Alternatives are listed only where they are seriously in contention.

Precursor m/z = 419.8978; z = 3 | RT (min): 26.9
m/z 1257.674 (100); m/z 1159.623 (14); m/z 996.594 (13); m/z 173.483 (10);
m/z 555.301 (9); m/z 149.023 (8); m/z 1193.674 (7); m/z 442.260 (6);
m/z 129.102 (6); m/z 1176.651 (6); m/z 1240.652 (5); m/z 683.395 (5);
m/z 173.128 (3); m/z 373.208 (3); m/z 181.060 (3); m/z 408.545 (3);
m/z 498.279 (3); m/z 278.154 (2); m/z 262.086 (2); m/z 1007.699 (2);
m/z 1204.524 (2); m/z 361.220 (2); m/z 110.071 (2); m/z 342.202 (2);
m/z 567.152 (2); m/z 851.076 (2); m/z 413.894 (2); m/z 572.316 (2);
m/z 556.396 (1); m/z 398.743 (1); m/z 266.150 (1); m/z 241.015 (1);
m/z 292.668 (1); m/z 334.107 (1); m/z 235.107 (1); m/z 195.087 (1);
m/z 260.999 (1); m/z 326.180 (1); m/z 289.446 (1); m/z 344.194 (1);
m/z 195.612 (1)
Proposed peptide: NM(+15.99)LSLKGHRSV (very strong)
Modifications: oxidation on M2 | Formula: C52H92N18O16S | Theoretical neutral mass: 1256.6659 Da | Precursor mass error: +4.5 ppm | Bond coverage: 8 of 10 | Measured neutral mass: 1256.672 Da | Stretches of unproven order: R9-V11
Fragment ions:
m/z 1257.674 (100) "p"; m/z 1159.623 (14) "?"; m/z 996.594 (13) "y9"; m/z 173.483 (10) "?";
m/z 555.301 (9) "y5"; m/z 149.023 (8) "?"; m/z 1193.674 (7) "?"; m/z 442.260 (6) "y8²⁺";
m/z 129.102 (6) "?"; m/z 1176.651 (6) "?"; m/z 1240.652 (5) "?"; m/z 683.395 (5) "y6";
m/z 173.128 (3) "?"; m/z 373.208 (3) "?"; m/z 181.060 (3) "?"; m/z 408.545 (3) "?";
m/z 498.279 (3) "y4"; m/z 278.154 (2) "y5²⁺"; m/z 262.086 (2) "b2"; m/z 1007.699 (2) "?";
m/z 1204.524 (2) "?"; m/z 361.220 (2) "y3"; m/z 110.071 (2) "H immonium"; m/z 342.202 (2) "y6²⁺";
m/z 567.152 (2) "?"; m/z 851.076 (2) "?"; m/z 413.894 (2) "p-H2O³⁺"; m/z 572.316 (2) "y10²⁺";
m/z 556.396 (1) "?"; m/z 398.743 (1) "y7²⁺"; m/z 266.150 (1) "?"; m/z 241.015 (1) "?";
m/z 292.668 (1) "?"; m/z 334.107 (1) "?"; m/z 235.107 (1) "?"; m/z 195.087 (1) "?";
m/z 260.999 (1) "?"; m/z 326.180 (1) "?"; m/z 289.446 (1) "?"; m/z 344.194 (1) "y3-NH3";
m/z 195.612 (1) "?"

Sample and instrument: Source species: Homo sapiens. The study characterises the HLA class I immunopeptidome of an Ewing sarcoma cell line expressing HLA-A*02:01 to find presented epitopes of the tumour-associated antigen LOXHD1. Cells were analysed before and after interferon gamma exposure, and the eluted peptides were fractionated into pools before LC-MS. Sample conditions: run type: fraction series; strain: SK-N-MC expressing HLA-A*02:01; material: cells; health: Ewing sarcoma; treatment: untreated; extract: HLA class I peptides (bb7.2 immunoprecipitation); fraction: 7. Take into account that no protease digestion was applied to these peptides. Data acquired on Orbitrap Fusion.